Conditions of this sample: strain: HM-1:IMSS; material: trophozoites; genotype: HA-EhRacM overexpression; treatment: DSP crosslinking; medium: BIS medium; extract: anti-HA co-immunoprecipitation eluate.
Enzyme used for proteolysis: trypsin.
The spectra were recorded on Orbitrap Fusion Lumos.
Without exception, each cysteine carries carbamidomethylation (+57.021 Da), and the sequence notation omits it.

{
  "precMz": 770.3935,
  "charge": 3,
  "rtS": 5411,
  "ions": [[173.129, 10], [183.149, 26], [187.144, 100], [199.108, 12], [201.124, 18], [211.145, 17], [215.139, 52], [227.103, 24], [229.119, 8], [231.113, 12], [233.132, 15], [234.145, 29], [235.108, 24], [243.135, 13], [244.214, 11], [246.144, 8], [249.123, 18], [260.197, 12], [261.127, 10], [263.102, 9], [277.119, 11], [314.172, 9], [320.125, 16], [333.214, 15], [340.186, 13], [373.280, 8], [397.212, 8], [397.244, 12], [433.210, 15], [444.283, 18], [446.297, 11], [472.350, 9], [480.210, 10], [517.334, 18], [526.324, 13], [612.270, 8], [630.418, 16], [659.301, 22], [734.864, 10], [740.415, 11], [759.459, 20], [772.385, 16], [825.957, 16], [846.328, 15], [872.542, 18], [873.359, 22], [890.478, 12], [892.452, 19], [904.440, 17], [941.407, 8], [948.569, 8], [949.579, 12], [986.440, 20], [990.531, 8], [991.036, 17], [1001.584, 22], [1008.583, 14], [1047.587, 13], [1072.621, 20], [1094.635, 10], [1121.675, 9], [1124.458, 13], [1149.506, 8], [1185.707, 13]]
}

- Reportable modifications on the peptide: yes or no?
  Yes: oxidation on M10.

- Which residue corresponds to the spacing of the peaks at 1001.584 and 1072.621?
  The gap amounts to 71.037; the matching residue is alanine (A) at residue mass 71.037.

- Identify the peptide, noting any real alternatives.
  EFANDDATIM[Oxidation]LAELELALVSK
Confidence in the match: 0.99

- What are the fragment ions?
  215.139 = y4-17(2+) | 234.145 = y2 | 249.123 = a2 | 277.119 = b2 | 314.172 = int(LAE) | 333.214 = y3 | 433.210 = int(ATIM[Oxidation]) | 446.297 = y4 | 517.334 = y5 | 630.418 = y6 | 759.459 = y7 | 846.328 = b8-18 | 872.542 = y8 | 1001.584 = y9 | 1072.621 = y10 | 1124.458 = b10 | 1185.707 = y11

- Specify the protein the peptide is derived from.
  4Fe-4S ferredoxin-type domain-containing protein (EHI_154450, B1N5A6), residues 178 to 198.

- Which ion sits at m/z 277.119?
  m/z 277.119 is b2: the first 2 residues (EF), charge 1+.

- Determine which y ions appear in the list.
  y2, y3, y4, y5, y6, y7, y8, y9, y10 and y11.